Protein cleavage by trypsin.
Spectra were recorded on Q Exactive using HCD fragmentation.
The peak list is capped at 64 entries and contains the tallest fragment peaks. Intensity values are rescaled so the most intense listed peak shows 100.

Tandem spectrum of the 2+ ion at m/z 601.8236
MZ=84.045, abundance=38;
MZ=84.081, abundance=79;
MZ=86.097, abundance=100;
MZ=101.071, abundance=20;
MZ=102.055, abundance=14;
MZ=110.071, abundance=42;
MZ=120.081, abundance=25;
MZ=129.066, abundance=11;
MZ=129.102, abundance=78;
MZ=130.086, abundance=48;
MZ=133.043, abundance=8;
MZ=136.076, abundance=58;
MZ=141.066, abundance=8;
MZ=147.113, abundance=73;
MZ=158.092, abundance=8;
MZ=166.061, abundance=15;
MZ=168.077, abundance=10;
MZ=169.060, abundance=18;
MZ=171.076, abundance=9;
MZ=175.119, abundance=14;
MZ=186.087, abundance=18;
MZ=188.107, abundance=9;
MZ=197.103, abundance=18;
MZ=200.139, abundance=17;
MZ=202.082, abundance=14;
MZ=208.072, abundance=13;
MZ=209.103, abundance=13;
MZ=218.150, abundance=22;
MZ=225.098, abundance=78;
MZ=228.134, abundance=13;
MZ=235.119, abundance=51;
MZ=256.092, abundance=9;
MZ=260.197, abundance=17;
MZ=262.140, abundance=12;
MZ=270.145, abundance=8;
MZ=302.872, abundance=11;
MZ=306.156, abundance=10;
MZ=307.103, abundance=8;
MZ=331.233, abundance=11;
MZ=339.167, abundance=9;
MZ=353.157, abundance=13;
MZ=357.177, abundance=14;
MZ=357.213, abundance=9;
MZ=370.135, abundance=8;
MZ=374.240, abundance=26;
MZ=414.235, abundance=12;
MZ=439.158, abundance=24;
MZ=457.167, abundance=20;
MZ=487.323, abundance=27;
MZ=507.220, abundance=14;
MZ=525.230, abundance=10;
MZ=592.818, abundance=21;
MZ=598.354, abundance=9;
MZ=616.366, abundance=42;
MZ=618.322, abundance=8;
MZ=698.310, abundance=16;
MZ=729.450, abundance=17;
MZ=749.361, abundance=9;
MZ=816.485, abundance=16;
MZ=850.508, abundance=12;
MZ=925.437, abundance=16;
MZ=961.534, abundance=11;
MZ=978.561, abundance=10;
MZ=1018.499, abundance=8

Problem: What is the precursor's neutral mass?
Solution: 1201.633 Da, which is the difference m/z − 1.00728 multiplied by 2.

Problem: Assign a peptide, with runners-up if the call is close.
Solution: QGSNSIEINIK
Reliability: 0.99

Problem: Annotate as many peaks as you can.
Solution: y1 147.113, y2 260.197, y3 374.240, y4 487.323, y5 616.366, y6 729.450, y7 816.485, b2 186.087, y1-18 129.102, y1-17 130.086, y3-17 357.213, y5-18 598.354, b2-18 168.077, b2-17 169.060, b3-17 256.092, b4-17 370.135, b5-17 457.167, b7-18 698.310, b9-18 925.437, a1 101.071, a2 158.092, precursor-18^2 592.818, int. EIN-18 339.167, int. EIN 357.177, imm E-18 84.045, imm K-17 84.081, imm L/I 86.097, imm E 102.055